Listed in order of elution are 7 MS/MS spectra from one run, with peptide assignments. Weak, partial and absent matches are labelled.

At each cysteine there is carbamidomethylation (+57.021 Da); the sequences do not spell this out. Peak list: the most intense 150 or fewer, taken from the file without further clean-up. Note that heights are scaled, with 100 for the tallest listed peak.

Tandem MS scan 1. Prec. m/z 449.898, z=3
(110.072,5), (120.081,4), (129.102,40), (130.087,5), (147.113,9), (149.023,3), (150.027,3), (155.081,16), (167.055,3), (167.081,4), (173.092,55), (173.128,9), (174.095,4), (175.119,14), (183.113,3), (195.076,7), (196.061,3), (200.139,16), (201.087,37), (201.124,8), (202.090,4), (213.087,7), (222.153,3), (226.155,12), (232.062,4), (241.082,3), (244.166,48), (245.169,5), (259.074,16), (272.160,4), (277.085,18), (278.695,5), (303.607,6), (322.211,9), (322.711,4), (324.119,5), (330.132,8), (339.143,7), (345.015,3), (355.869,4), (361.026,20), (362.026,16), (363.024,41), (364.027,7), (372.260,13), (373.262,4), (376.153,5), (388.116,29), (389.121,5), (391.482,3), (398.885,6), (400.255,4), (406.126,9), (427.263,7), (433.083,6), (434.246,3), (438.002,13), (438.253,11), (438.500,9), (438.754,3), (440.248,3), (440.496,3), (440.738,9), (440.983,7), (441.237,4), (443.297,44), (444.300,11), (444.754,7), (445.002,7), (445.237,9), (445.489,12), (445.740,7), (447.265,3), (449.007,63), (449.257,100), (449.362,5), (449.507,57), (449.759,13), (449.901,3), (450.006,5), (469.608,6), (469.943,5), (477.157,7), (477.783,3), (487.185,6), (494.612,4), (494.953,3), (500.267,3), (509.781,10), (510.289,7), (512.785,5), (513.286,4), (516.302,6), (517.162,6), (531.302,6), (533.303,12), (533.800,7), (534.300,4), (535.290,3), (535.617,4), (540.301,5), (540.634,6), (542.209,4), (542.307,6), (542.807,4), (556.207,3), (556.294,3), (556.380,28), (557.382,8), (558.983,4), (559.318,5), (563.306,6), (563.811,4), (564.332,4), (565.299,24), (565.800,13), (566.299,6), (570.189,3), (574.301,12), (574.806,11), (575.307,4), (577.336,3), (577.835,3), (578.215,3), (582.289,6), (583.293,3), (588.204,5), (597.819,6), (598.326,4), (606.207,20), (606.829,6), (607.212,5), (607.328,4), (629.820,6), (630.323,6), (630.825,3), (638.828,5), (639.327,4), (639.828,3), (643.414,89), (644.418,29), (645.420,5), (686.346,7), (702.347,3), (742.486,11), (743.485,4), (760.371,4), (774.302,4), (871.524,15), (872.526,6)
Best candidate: AEEM[Oxidation]EVSLAKPK (99%)
Source protein: RAC-alpha serine/threonine-protein kinase (AKT1, P31749)
Protein positions: 131-142
Measured neutral mass: 1346.672 Da
Fragment annotation:
- y1-H2O, 129.10
- y1-NH3, 130.09
- y1, 147.11
- a2, 173.09
- int. SL-CO, 173.13
- a2 M+1, 174.10
- int. SL-H2O, 183.11
- int. AK, 200.14
- b2, 201.09
- int. SL, 201.12
- b2 M+1, 202.09
- y4^2+, 222.15
- y2-H2O, 226.16
- y2, 244.17
- y2 M+1, 245.17
- int. EM[Oxidation]-H2O, 259.07
- int. SLA, 272.16
- int. EM[Oxidation], 277.09
- y5^2+, 278.70
- y6^2+, 322.21
- y6^2+ M+1, 322.71
- b3, 330.13
- y3, 372.26
- y3 M+1, 373.26
- int. M[Oxidation]EV, 376.15
- int. EEM[Oxidation]-H2O, 388.12
- int. EEM[Oxidation]-H2O M+1, 389.12
- int. SLAK, 400.26
- int. EEM[Oxidation], 406.13
- y8-H2O^2+, 427.26
- y4, 443.30
- y4 M+1, 444.30
- precursor^3+, 449.90
- y9-CH4SO^2+, 477.78
- y9^2+, 509.78
- b5-CH4SO, 542.21
- y10-CH4SO^2+, 542.31
- y10-CH4SO^2+ M+1, 542.81
- y5, 556.38
- y5 M+1, 557.38
- y10-H2O^2+, 565.30
- y10-H2O^2+ M+1, 565.80
- y10-H2O^2+ M+2, 566.30
- y10^2+, 574.30
- y10^2+ M+1, 574.81
- y10^2+ M+2, 575.31
- a5, 578.22
- b5, 606.21
- y11-CH4SO^2+, 606.83
- b5 M+1, 607.21
- y11-CH4SO^2+ M+1, 607.33
- y11-H2O^2+, 629.82
- y11-H2O^2+ M+1, 630.32
- y11-H2O^2+ M+2, 630.83
- y11^2+, 638.83
- y11^2+ M+1, 639.33
- y11^2+ M+2, 639.83
- y6, 643.41
- y6 M+1, 644.42
- y6 M+2, 645.42
- y7, 742.49
- y7 M+1, 743.49
- b7-H2O, 774.30
- y8, 871.52
- y8 M+1, 872.53

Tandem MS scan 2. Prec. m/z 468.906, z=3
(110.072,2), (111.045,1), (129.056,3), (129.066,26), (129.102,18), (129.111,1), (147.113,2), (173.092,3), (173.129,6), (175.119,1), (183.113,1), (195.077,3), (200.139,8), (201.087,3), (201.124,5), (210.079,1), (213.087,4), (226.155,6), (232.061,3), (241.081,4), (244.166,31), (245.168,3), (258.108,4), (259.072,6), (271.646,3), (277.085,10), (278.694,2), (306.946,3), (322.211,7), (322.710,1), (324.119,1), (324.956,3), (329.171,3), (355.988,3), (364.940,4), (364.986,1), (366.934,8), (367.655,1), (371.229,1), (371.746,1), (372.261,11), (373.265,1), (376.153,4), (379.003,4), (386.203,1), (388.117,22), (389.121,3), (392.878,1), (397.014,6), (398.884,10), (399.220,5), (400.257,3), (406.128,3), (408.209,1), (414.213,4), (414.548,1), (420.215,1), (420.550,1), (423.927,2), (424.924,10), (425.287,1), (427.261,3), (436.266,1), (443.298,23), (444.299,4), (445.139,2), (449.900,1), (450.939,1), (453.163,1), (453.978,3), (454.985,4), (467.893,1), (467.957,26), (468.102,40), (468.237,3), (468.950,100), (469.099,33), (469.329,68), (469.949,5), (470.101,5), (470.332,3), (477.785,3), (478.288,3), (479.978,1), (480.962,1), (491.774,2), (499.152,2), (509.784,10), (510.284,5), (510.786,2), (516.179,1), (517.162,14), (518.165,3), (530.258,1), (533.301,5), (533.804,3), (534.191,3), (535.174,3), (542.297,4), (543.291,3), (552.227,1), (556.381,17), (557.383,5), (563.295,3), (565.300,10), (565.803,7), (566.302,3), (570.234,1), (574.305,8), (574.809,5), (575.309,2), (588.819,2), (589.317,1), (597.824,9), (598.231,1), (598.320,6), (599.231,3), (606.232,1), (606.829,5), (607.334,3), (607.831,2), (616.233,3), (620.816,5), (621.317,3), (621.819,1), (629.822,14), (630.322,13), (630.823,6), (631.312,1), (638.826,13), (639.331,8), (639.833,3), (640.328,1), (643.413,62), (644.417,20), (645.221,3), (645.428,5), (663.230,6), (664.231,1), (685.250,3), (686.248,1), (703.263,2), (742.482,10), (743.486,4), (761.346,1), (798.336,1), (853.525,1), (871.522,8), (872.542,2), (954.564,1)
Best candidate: GAEEM[Oxidation]EVSLAKPK (99%)
Source protein: RAC-alpha serine/threonine-protein kinase (AKT1, P31749)
Protein positions: 130-142
Measured neutral mass: 1403.696 Da
Fragment annotation:
- b2, 129.07
- y1-H2O, 129.10
- y1, 147.11
- int. AE-CO, 173.09
- int. SL-CO, 173.13
- int. SL-H2O, 183.11
- int. AK, 200.14
- int. AE, 201.09
- int. SL, 201.12
- y2-H2O, 226.16
- y2, 244.17
- y2 M+1, 245.17
- b3, 258.11
- int. EM[Oxidation], 277.09
- y5^2+, 278.69
- y6^2+, 322.21
- y6^2+ M+1, 322.71
- int. VSLA, 371.23
- y7^2+, 371.75
- y3, 372.26
- y3 M+1, 373.27
- int. M[Oxidation]EV, 376.15
- int. EEM[Oxidation]-H2O, 388.12
- int. EEM[Oxidation]-H2O M+1, 389.12
- int. SLAK, 400.26
- int. EEM[Oxidation], 406.13
- y4-H2O, 425.29
- y8-H2O^2+, 427.26
- y8^2+, 436.27
- y4, 443.30
- y4 M+1, 444.30
- y12^3+, 449.90
- y9-CH4SO^2+, 477.79
- y9-CH4SO^2+ M+1, 478.29
- y9^2+, 509.78
- y9^2+ M+1, 510.28
- y9^2+ M+2, 510.79
- b5-H2O, 516.18
- b5, 534.19
- int. EEM[Oxidation]E, 535.17
- y5, 556.38
- y5 M+1, 557.38
- y10-H2O^2+, 565.30
- y10-H2O^2+ M+1, 565.80
- y10-H2O^2+ M+2, 566.30
- y10^2+, 574.31
- y10^2+ M+1, 574.81
- y10^2+ M+2, 575.31
- b6-CH4SO, 599.23
- y11-CH4SO^2+, 606.83
- y11-CH4SO^2+ M+1, 607.33
- y11-CH4SO^2+ M+2, 607.83
- y11-H2O^2+, 629.82
- y11-H2O^2+ M+1, 630.32
- y11-H2O^2+ M+2, 630.82
- y11^2+, 638.83
- y11^2+ M+1, 639.33
- y11^2+ M+2, 639.83
- y6, 643.41
- y6 M+1, 644.42
- b6-H2O, 645.22
- b6, 663.23
- b6 M+1, 664.23
- y7, 742.48
- y7 M+1, 743.49
- y8, 871.52
- y9-CH4SO, 954.56

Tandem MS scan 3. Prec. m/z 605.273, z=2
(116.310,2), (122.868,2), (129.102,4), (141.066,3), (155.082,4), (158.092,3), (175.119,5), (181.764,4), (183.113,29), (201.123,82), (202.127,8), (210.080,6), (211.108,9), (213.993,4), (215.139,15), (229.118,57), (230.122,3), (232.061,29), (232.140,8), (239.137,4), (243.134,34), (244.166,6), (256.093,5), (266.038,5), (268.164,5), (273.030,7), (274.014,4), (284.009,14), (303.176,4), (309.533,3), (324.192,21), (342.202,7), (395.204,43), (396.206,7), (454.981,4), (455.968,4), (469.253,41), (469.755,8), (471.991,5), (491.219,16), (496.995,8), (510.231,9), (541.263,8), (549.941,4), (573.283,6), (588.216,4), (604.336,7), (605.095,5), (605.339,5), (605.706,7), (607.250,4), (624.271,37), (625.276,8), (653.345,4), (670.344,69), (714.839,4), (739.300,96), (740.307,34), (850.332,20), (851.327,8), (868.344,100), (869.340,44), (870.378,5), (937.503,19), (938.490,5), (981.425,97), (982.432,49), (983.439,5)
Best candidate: EVLEDNDYGR (99%)
Measured neutral mass: 1208.531 Da
Fragment annotation:
- y1-NH3, 158.09
- y1, 175.12
- a2, 201.12
- a2 M+1, 202.13
- b2-H2O, 211.11
- int. LE-CO, 215.14
- b2, 229.12
- b2 M+1, 230.12
- y2, 232.14
- int. LE, 243.13
- b3-H2O, 324.19
- b3, 342.20
- y3, 395.20
- y3 M+1, 396.21
- y8^2+, 491.22
- y4, 510.23
- y5-NH3, 607.25
- y5, 624.27
- y5 M+1, 625.28
- y6, 739.30
- y6 M+1, 740.31
- y7-H2O, 850.33
- y7, 868.34
- y7 M+1, 869.34
- y8, 981.43
- y8 M+1, 982.43
- y8 M+2, 983.44

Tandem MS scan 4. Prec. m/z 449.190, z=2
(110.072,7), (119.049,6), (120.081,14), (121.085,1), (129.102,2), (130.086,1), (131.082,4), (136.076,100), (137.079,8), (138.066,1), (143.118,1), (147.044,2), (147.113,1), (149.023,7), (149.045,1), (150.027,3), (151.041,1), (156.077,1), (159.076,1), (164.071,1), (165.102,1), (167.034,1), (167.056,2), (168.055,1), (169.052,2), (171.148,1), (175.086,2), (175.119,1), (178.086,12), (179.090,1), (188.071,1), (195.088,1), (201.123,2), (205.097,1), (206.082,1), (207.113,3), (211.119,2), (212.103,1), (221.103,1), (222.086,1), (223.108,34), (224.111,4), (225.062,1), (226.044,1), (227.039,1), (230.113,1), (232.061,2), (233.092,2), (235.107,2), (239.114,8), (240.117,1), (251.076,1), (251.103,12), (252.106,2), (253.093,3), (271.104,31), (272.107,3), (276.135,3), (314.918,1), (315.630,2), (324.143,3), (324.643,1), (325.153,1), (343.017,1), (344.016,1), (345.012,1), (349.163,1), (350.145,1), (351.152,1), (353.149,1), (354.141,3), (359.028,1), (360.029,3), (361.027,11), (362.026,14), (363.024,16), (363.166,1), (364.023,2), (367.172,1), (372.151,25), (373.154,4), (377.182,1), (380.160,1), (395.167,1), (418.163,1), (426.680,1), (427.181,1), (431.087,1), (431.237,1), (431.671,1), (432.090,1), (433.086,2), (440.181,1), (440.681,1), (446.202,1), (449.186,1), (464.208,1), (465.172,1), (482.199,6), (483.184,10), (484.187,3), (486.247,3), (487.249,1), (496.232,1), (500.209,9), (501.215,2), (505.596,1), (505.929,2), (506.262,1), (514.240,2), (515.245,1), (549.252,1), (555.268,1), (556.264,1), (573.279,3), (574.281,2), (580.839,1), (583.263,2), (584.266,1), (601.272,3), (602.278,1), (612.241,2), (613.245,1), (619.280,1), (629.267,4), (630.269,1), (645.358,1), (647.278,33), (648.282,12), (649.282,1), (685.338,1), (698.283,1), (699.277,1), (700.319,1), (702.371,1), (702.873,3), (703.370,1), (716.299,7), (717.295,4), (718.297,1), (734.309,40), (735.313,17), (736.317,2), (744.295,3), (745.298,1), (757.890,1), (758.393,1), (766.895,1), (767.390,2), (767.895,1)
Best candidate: YSFQTHD (99%)
Source protein: RAC-alpha serine/threonine-protein kinase (AKT1, P31749)
Protein positions: 215-221
Measured neutral mass: 896.365 Da
Fragment annotation:
- imm. H, 110.07
- imm. F, 120.08
- imm. F M+1, 121.09
- imm. Y, 136.08
- imm. Y M+1, 137.08
- int. SF-CO, 207.11
- int. TH-CO, 211.12
- int. QT-H2O, 212.10
- int. TH-H2O, 221.10
- a2, 223.11
- a2 M+1, 224.11
- int. QT, 230.11
- b2-H2O, 233.09
- int. SF, 235.11
- int. TH, 239.11
- int. TH M+1, 240.12
- b2, 251.10
- b2 M+1, 252.11
- y2-H2O, 253.09
- y2, 271.10
- y2 M+1, 272.11
- int. FQ, 276.14
- y5-NH3^2+, 315.63
- y5^2+, 324.14
- y5^2+ M+1, 324.64
- int. QTH-H2O, 349.16
- y3-H2O, 354.14
- int. SFQ, 363.17
- int. QTH, 367.17
- y3, 372.15
- y3 M+1, 373.15
- int. FQT, 377.18
- b3-H2O, 380.16
- precursor-H2O^2+, 440.18
- precursor-H2O^2+ M+1, 440.68
- y4-H2O, 482.20
- y4-NH3, 483.18
- y4-NH3 M+1, 484.19
- y4, 500.21
- y4 M+1, 501.22
- int. FQTH, 514.24
- int. FQTH M+1, 515.25
- y5-H2O, 629.27
- y5-H2O M+1, 630.27
- y5, 647.28
- y5 M+1, 648.28
- y5 M+2, 649.28
- y6-H2O, 716.30
- y6, 734.31
- y6 M+1, 735.31
- y6 M+2, 736.32

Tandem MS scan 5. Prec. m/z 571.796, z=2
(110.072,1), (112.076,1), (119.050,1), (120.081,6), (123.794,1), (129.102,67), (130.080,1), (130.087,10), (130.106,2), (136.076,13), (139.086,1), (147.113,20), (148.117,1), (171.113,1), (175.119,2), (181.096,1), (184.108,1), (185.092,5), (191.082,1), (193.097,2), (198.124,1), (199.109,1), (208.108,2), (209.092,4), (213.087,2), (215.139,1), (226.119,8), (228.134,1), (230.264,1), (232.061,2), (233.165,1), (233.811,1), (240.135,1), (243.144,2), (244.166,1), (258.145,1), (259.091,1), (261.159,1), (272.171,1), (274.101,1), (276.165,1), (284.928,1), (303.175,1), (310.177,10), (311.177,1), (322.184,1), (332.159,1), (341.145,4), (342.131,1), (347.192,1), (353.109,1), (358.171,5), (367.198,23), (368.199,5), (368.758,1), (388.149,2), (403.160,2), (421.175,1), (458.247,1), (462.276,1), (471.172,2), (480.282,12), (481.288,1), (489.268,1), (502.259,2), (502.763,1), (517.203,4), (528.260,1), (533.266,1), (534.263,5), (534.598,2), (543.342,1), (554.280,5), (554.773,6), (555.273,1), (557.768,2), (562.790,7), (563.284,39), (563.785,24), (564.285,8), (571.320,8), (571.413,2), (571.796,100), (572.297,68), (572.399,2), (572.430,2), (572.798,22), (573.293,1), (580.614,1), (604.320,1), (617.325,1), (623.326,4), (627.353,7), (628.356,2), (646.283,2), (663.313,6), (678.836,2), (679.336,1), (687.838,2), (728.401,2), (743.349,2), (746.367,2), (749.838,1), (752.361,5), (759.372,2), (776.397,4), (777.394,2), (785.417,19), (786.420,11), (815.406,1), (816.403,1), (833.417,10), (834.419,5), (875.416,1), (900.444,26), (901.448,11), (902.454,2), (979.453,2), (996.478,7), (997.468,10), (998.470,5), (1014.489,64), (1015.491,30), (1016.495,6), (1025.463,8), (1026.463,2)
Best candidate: KNDGTFIGYK (99%)
Source protein: RAC-alpha serine/threonine-protein kinase (AKT1, P31749)
Protein positions: 30-39
Measured neutral mass: 1141.577 Da
Fragment annotation:
- imm. F, 120.08
- y1-H2O, 129.10
- y1-NH3, 130.09
- y1-H2O M+1, 130.11
- imm. Y, 136.08
- y1, 147.11
- y1 M+1, 148.12
- int. IG, 171.11
- b2-NH3, 226.12
- int. FI-CO, 233.17
- b2, 243.14
- int. FI, 261.16
- int. DGT, 274.10
- y2, 310.18
- y2 M+1, 311.18
- b6^2+, 332.16
- b3-NH3, 341.15
- b3, 358.17
- y3, 367.20
- y3 M+1, 368.20
- int. NDGT, 388.15
- int. DGTF, 421.18
- y4, 480.28
- y4 M+1, 481.29
- precursor-H2O^2+, 562.79
- precursor-NH3^2+, 563.28
- precursor-NH3^2+ M+1, 563.79
- precursor-NH3^2+ M+2, 564.29
- precursor^2+, 571.80
- precursor^2+ M+1, 572.30
- precursor^2+ M+2, 572.80
- y5, 627.35
- y5 M+1, 628.36
- b6-NH3, 646.28
- b6, 663.31
- y6, 728.40
- b7-NH3, 759.37
- b7, 776.40
- b7 M+1, 777.39
- y7, 785.42
- y7 M+1, 786.42
- b8-H2O, 815.41
- b8, 833.42
- b8 M+1, 834.42
- y8, 900.44
- y8 M+1, 901.45
- y8 M+2, 902.45
- b9-NH3, 979.45
- b9, 996.48
- y9-NH3, 997.47
- y9-NH3 M+1, 998.47
- y9, 1014.49
- y9 M+1, 1015.49
- y9 M+2, 1016.50

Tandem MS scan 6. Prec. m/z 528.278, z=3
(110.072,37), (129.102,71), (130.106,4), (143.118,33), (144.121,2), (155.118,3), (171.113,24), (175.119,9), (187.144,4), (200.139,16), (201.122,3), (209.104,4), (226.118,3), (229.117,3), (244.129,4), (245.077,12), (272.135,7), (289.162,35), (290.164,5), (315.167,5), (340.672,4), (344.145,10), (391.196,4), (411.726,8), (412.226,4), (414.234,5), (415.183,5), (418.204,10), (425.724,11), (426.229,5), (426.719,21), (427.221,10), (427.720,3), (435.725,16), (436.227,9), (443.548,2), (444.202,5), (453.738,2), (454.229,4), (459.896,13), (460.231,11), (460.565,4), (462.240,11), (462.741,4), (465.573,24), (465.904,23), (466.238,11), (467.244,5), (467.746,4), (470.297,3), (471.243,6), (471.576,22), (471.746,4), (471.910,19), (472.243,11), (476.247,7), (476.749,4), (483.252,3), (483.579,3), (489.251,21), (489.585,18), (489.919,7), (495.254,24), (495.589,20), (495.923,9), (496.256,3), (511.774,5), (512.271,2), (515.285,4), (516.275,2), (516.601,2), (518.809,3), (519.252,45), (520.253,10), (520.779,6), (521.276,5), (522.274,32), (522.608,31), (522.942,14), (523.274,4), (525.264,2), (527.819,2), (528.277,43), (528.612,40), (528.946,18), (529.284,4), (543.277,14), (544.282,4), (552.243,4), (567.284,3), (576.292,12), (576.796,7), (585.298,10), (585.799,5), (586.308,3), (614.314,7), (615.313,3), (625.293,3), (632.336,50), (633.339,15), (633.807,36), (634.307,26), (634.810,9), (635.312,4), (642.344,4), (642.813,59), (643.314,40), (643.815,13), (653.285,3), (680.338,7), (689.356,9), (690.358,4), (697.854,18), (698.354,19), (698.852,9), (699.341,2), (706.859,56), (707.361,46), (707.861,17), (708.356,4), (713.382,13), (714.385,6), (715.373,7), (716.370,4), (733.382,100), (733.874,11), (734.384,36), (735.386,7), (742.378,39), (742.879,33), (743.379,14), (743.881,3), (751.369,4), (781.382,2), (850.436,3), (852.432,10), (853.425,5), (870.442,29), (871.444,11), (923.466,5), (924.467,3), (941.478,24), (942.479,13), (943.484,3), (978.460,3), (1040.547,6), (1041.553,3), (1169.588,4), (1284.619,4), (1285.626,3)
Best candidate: VAKDEVAHTLTENR (99%)
Source protein: RAC-alpha serine/threonine-protein kinase (AKT1, P31749)
Protein positions: 187-200
Measured neutral mass: 1581.812 Da
Fragment annotation:
- imm. H, 110.07
- a2, 143.12
- a2 M+1, 144.12
- b2, 171.11
- y1, 175.12
- int. AK, 200.14
- int. EV-CO, 201.12
- int. AH, 209.10
- int. EV, 229.12
- int. KD, 244.13
- int. DE, 245.08
- y2-NH3, 272.14
- y2, 289.16
- y2 M+1, 290.16
- int. AKD, 315.17
- int. DEV, 344.15
- b4, 414.23
- int. DEVA, 415.18
- y3, 418.20
- b8^2+, 425.72
- b8^2+ M+1, 426.23
- y7-H2O^2+, 426.72
- y7-H2O^2+ M+1, 427.22
- y7-H2O^2+ M+2, 427.72
- y7^2+, 435.73
- y7^2+ M+1, 436.23
- y8-H2O^2+, 462.24
- y8-H2O^2+ M+1, 462.74
- y8^2+, 471.24
- y12^3+, 471.58
- y8^2+ M+1, 471.75
- y12^3+ M+1, 471.91
- int. KDEV, 472.24
- b9^2+, 476.25
- b9^2+ M+1, 476.75
- y13^3+, 495.25
- y13^3+ M+1, 495.59
- y13^3+ M+2, 495.92
- y13^3+ M+3, 496.26
- y9-H2O^2+, 511.77
- y9-H2O^2+ M+1, 512.27
- a5, 515.29
- y4, 519.25
- y4 M+1, 520.25
- y9^2+, 520.78
- y9^2+ M+1, 521.28
- precursor-H2O^3+, 522.27
- precursor-H2O^3+ M+1, 522.61
- precursor-H2O^3+ M+2, 522.94
- precursor-H2O^3+ M+3, 523.27
- b5-H2O, 525.26
- precursor^3+, 528.28
- precursor^3+ M+1, 528.61
- precursor^3+ M+2, 528.95
- precursor^3+ M+3, 529.28
- b5, 543.28
- b5 M+1, 544.28
- y10-H2O^2+, 576.29
- y10-H2O^2+ M+1, 576.80
- y10^2+, 585.30
- y10^2+ M+1, 585.80
- y5, 632.34
- y5 M+1, 633.34
- y11-H2O^2+, 633.81
- y11-H2O^2+ M+1, 634.31
- y11-H2O^2+ M+2, 634.81
- y11-H2O^2+ M+3, 635.31
- b6, 642.34
- y11^2+, 642.81
- y11^2+ M+1, 643.31
- y11^2+ M+2, 643.82
- y12-H2O^2+, 697.85
- y12-H2O^2+ M+1, 698.35
- y12-H2O^2+ M+2, 698.85
- y12^2+, 706.86
- y12^2+ M+1, 707.36
- y12^2+ M+2, 707.86
- b7, 713.38
- b7 M+1, 714.39
- y6-H2O, 715.37
- y6-H2O M+1, 716.37
- y6, 733.38
- y6 M+1, 734.38
- y6 M+2, 735.39
- y13^2+, 742.38
- y13^2+ M+1, 742.88
- y13^2+ M+2, 743.38
- y13^2+ M+3, 743.88
- b8, 850.44
- y7-H2O, 852.43
- y7, 870.44
- y7 M+1, 871.44
- y8-H2O, 923.47
- y8-H2O M+1, 924.47
- y8, 941.48
- y8 M+1, 942.48
- y8 M+2, 943.48
- y9, 1040.55
- y9 M+1, 1041.55
- y10, 1169.59
- y11, 1284.62
- y11 M+1, 1285.63

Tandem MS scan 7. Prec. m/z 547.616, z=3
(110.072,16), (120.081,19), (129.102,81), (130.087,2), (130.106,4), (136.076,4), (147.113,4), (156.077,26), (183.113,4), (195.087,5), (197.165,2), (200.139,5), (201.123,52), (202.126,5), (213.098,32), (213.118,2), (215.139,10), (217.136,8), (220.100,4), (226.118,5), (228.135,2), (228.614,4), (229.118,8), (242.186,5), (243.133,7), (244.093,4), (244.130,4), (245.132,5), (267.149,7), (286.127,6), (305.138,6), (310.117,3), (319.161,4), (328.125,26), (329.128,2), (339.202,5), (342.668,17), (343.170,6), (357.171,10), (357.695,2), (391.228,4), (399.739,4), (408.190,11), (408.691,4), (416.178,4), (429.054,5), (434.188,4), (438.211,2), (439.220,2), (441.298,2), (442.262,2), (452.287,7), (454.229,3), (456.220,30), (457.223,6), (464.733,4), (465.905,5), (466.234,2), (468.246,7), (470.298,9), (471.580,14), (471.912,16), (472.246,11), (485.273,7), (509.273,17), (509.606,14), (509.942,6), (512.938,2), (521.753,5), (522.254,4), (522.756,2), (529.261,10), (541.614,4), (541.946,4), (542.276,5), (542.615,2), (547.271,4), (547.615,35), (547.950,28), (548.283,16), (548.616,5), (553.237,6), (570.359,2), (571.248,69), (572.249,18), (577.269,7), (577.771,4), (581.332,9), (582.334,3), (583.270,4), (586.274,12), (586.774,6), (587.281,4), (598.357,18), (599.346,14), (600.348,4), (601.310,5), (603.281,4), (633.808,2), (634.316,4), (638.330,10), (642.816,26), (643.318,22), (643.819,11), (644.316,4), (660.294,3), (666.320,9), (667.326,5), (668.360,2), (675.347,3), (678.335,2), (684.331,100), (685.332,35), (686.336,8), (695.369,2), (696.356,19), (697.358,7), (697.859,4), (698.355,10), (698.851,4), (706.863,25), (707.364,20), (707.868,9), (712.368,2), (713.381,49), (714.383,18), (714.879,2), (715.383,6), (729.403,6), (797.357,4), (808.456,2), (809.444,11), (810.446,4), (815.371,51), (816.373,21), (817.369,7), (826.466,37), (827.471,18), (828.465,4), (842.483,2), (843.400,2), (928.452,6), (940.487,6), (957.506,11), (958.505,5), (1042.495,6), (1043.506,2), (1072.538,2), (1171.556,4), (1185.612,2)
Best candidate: DIKLENLMLDKDGH (50%); DLKLENLMLDKDGH (50%)
Leucine and isoleucine cannot be told apart here.
Measured neutral mass: 1639.826 Da
Fragment annotation under the best match:
- imm. H, 110.07
- y1, 156.08
- y2-H2O, 195.09
- int. NL-CO, 200.14
- a2, 201.12
- a2 M+1, 202.13
- y2, 213.10
- int. LE-CO, 215.14
- int. LM-CO, 217.14
- y4-NH3^2+, 220.10
- int. NL, 228.14
- y4^2+, 228.61
- b2, 229.12
- int. IK, 242.19
- int. LE, 243.13
- int. EN, 244.09
- int. DK, 244.13
- int. LM, 245.13
- y5^2+, 286.13
- y3-H2O, 310.12
- y3, 328.13
- y3 M+1, 329.13
- b3-H2O, 339.20
- y6^2+, 342.67
- y6^2+ M+1, 343.17
- y7^2+, 408.19
- y7^2+ M+1, 408.69
- int. DKDG, 416.18
- y4-H2O, 438.21
- b4-H2O, 452.29
- y4, 456.22
- y4 M+1, 457.22
- y8^2+, 464.73
- b4, 470.30
- y12^3+, 471.58
- y12^3+ M+1, 471.91
- y12^3+ M+2, 472.25
- int. KLEN, 485.27
- y13^3+, 509.27
- y13^3+ M+1, 509.61
- y13^3+ M+2, 509.94
- y9^2+, 521.75
- y9^2+ M+1, 522.25
- y9^2+ M+2, 522.76
- precursor-H2O^3+, 541.61
- precursor-H2O^3+ M+1, 541.95
- precursor-H2O^3+ M+2, 542.28
- precursor-H2O^3+ M+3, 542.62
- precursor^3+, 547.62
- precursor^3+ M+1, 547.95
- precursor^3+ M+2, 548.28
- precursor^3+ M+3, 548.62
- y5-H2O, 553.24
- y5, 571.25
- y5 M+1, 572.25
- y10-H2O^2+, 577.27
- y10-H2O^2+ M+1, 577.77
- b5-H2O, 581.33
- b5-H2O M+1, 582.33
- y10^2+, 586.27
- y10^2+ M+1, 586.77
- y10^2+ M+2, 587.28
- y11-H2O^2+, 633.81
- y11^2+, 642.82
- y11^2+ M+1, 643.32
- y11^2+ M+2, 643.82
- y11^2+ M+3, 644.32
- y6-H2O, 666.32
- y6-H2O M+1, 667.33
- y6, 684.33
- y6 M+1, 685.33
- y6 M+2, 686.34
- b6-H2O, 695.37
- b6-NH3, 696.36
- b6-NH3 M+1, 697.36
- y12-NH3^2+, 698.36
- y12-NH3^2+ M+1, 698.85
- y12^2+, 706.86
- y12^2+ M+1, 707.36
- y12^2+ M+2, 707.87
- b6, 713.38
- b6 M+1, 714.38
- b6 M+2, 715.38
- y7-H2O, 797.36
- b7-H2O, 808.46
- b7-NH3, 809.44
- b7-NH3 M+1, 810.45
- y7, 815.37
- y7 M+1, 816.37
- y7 M+2, 817.37
- b7, 826.47
- b7 M+1, 827.47
- y8, 928.45
- b8-NH3, 940.49
- b8, 957.51
- b8 M+1, 958.51
- y9, 1042.50
- y9 M+1, 1043.51
- b10, 1185.61

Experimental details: Sampled organism(s): Homo sapiens. Acquired with HCD fragmentation.